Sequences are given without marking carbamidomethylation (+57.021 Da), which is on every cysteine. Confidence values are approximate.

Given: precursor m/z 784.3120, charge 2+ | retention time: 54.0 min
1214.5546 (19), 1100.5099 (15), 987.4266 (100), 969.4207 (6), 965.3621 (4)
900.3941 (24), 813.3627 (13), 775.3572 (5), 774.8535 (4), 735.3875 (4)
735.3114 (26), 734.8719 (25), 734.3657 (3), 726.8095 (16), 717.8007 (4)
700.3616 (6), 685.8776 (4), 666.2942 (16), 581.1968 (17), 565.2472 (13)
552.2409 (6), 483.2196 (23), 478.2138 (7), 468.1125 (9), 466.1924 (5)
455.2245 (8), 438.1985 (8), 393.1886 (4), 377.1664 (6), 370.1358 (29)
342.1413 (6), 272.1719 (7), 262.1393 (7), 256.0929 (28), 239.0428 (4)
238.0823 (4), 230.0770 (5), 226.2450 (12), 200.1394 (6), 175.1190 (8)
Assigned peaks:
internal DN	230.0770
b2+	239.0428
b3-H3PO4+	256.0929
y2+	262.1393
b4-H3PO4+	370.1358
y3+	377.1664
b4+	468.1125
y4+	478.2138
b5-H3PO4+	483.2196
y5+	565.2472
b5+	581.1968
y6+	666.2942
y7+	813.3627
y8+	900.3941
y9-H2O+	969.4207
y9+	987.4266
y10+	1100.5099
y11+	1214.5546
Proposed peptide: S[+79.9663]ADNISSFTSTDDK (confidence 0.99)
Theoretical neutral mass: 1566.6087 Da | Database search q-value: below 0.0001

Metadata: Organism: Arabidopsis thaliana. Experimental condition: strain: Col-0; genotype: wild type; material: root; treatment: abscisic acid (ABA); dose: 50 µM; time: 0 min; extract: phosphopeptide enrichment (HAMMOC). Digestion of the proteins employed trypsin. Data were collected with HCD fragmentation on Q Exactive.